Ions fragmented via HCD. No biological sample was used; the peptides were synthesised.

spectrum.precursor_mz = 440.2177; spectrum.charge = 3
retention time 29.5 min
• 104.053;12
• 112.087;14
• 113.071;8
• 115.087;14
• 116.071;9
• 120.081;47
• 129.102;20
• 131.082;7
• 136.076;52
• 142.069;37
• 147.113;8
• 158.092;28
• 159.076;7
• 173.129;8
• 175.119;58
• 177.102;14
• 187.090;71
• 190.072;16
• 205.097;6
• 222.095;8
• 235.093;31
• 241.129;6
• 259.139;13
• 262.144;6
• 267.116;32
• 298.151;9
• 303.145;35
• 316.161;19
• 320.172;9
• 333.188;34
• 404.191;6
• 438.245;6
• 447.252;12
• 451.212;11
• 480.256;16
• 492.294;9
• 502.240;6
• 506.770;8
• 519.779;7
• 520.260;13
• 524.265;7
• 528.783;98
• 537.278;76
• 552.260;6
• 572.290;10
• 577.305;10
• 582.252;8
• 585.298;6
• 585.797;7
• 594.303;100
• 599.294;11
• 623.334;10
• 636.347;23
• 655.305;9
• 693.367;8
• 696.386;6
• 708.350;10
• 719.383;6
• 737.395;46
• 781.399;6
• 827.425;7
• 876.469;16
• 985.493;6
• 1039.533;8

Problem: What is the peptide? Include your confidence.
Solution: {"MMYRTVGFGTR": "99%"}

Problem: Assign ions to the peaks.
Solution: 594.303 = y10²⁺, 528.783 = y9²⁺, 537.278 = y5, 175.119 = y1, 136.076 = Y immonium, 120.081 = F immonium, 737.395 = y7, 333.188 = y3, 235.093 = a2, 158.092 = y1-NH3, 636.347 = y6, 316.161 = y3-NH3, 480.256 = y4, 876.469 = y8-NH3, 177.102 = internal-GF-CO, 112.087 = R-NH3 immonium, 259.139 = y2-NH3, 104.053 = M immonium, 447.252 = y8²⁺, 451.212 = internal-MYR, 320.172 = internal-YR, 1039.533 = y9-NH3, 582.252 = b4, 131.082 = internal-GT-CO, 585.797 = y10-H2O²⁺ iso1, 159.076 = internal-GT, 519.779 = y9-H2O²⁺, 552.260 = internal-MYRT, 205.097 = internal-GF, 585.298 = y10-H2O²⁺, 438.245 = y8-H2O²⁺, 719.383 = y7-H2O

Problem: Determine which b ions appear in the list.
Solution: b4.

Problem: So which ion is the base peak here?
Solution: m/z 594.303 is y10²⁺: the last 10 residues (MYRTVGFGTR), charge 2+.

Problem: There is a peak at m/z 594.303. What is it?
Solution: For m/z 594.303, the assignment is y10²⁺: the last 10 residues (MYRTVGFGTR), charge 2+.